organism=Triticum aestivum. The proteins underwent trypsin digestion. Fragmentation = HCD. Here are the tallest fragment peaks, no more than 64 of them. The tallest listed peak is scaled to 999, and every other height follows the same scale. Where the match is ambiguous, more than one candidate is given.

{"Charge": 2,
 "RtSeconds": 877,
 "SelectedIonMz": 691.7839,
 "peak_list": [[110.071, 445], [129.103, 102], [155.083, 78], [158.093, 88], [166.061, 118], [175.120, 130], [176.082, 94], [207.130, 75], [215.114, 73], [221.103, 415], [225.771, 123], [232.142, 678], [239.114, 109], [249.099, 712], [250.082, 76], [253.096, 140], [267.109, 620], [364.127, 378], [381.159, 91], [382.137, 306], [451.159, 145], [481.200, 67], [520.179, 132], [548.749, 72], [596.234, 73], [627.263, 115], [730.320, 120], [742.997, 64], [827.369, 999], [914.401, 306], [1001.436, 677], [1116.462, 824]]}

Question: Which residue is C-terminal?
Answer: Residue: arginine (R).

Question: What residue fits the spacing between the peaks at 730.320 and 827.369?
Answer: The gap comes to 97.049. The residue that fits is proline (P), residue mass 97.053.

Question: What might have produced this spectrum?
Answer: EHN[Deamidated]SSPGYYDGR - 99%

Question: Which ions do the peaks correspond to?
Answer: Imm-H (110.071), int PG (155.083), y1-NH3+ (158.093), y1+ (175.120), y2-NH3+ (215.114), y2+ (232.142), a2+ (239.114), b2-H2O+ (249.099), int HN[Deamidated] (253.096), b2+ (267.109), b3-H2O+ (364.127), b3+ (382.137), b4-H2O+ (451.159), int PGYYD (596.234), y11++ (627.263), y6+ (730.320), y7+ (827.369), y8+ (914.401), y9+ (1001.436), y10+ (1116.462)

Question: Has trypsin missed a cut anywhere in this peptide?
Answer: Count: 0.

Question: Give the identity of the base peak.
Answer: The identity of the m/z 827.369 peak is y7+: the last 7 residues (PGYYDGR), charge 1+.

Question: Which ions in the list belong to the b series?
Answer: b2 and b3.

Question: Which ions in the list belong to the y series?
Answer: y1, y2, y6, y7, y8, y9, y10 and y11.